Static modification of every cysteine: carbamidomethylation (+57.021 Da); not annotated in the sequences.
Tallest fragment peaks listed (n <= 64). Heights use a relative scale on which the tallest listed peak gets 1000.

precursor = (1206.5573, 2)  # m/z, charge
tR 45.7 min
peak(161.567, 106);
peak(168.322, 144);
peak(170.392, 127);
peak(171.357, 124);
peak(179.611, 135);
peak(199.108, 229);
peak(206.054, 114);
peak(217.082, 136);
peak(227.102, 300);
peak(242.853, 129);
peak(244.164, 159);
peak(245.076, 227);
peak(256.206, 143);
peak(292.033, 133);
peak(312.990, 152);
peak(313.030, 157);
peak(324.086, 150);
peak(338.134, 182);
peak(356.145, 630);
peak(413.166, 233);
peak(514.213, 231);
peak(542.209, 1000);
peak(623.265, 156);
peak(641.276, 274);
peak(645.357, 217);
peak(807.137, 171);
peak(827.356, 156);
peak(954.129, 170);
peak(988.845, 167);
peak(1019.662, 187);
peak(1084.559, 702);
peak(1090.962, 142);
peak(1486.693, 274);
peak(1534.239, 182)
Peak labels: {"199.108": "a2", "217.082": "ES internal", "227.102": "b2", "244.164": "y2", "245.076": "DE internal", "338.134": "b3-H2O", "356.145": "b3", "413.166": "b4", "514.213": "a5", "542.209": "b5", "623.265": "b6-H2O", "641.276": "b6", "645.357": "y7", "827.356": "b7", "1084.559": "y11", "1486.693": "y15"}
Assignment: [Delta:H(2)C(2)]-EAEGEVWVDESAPINDATSAAPK [0.40]

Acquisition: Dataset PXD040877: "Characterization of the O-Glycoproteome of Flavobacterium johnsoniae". The biological source of the sample is Flavobacterium johnsoniae UW101. Recorded for this sample: strain: UW101; extract: SDS-PAGE gel bands, trypsin digest. Enzyme used for proteolysis: trypsin. Which instrument? Orbitrap Fusion Lumos.